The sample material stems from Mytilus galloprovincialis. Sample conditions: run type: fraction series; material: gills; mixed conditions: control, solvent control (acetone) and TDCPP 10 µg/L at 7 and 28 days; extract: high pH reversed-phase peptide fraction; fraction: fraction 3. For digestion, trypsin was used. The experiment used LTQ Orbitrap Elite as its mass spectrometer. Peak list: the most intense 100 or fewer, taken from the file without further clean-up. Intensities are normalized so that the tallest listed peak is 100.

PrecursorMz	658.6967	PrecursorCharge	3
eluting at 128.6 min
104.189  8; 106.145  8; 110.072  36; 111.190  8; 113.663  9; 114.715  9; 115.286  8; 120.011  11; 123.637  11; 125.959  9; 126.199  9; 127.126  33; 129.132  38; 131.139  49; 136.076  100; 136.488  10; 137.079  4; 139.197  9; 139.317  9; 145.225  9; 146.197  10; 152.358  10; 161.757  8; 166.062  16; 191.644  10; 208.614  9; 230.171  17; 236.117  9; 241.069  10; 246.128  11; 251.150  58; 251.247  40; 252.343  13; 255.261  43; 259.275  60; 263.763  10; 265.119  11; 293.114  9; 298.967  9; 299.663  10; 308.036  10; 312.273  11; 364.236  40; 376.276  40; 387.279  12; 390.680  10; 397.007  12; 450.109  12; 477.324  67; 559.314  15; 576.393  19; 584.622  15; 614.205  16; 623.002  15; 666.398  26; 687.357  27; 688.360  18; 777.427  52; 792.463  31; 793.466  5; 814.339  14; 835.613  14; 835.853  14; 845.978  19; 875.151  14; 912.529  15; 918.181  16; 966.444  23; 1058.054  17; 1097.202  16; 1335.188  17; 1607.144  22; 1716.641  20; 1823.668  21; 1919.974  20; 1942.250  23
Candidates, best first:
1) IHLLDGQLYETDVTK[TMT6plex], probability 0.99
Elemental formula: C86[13C]4H145N20[15N]O28; Taxon: Mytilus galloprovincialis; Neutral mass: 1973.068 Da; Order not fixed by the main ion series: I1-H2, D5-Q7, L8-E10, T11-D12, V13-T14
What each peak is: 136.076 is imm Y, 477.324 is b4, 251.150 is b2, 777.427 is b7, 131.139 is reporter, 364.236 is b3, 376.276 is y1, 129.132 is reporter, 110.072 is imm H, 127.126 is reporter, 792.463 is y5, 576.393 is y3, 230.171 is whole tag, 793.466 is y5 isotope, 137.079 is imm Y isotope